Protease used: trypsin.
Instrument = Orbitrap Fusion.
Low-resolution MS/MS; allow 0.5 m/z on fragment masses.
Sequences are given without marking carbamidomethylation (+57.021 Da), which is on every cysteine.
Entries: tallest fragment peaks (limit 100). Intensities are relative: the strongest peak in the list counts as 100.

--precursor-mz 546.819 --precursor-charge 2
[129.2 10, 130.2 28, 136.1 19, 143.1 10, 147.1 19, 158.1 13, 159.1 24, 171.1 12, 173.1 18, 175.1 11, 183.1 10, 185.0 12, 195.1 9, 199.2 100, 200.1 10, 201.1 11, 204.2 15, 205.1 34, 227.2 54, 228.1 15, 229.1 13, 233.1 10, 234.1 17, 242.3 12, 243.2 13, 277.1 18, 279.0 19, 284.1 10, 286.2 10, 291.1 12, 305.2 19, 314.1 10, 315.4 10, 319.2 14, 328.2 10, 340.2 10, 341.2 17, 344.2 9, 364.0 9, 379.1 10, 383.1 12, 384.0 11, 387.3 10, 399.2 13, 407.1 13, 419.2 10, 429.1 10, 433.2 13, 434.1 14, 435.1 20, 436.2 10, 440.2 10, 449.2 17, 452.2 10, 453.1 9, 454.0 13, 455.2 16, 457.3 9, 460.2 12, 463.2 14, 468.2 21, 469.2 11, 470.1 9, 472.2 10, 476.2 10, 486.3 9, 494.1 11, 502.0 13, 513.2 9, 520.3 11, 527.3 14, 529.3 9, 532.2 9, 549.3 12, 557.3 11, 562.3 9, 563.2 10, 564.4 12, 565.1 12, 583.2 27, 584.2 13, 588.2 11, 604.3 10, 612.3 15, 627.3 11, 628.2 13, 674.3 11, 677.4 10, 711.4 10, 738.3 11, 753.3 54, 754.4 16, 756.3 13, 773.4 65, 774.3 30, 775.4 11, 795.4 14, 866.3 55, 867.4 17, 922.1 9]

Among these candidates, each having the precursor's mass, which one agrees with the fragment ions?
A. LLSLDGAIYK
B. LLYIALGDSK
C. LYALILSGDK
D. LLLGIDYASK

Answer D: LLLGIDYASK. Matched fragment ions of the b and y series: 6 for A, 5 for B, 4 for C and 10 for D.

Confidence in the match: very strong, 99%
What each peak is: 147.1 (y1); 234.1 (y2); 305.2 (y3); 468.2 (y4); 583.2 (y5); 753.3 (y7); 866.3 (y8); 227.2 (b2); 340.2 (b3); 199.2 (a2); 136.1 (Y immonium); 584.2 (y5 13C); 754.4 (y7 13C); 867.4 (y8 13C)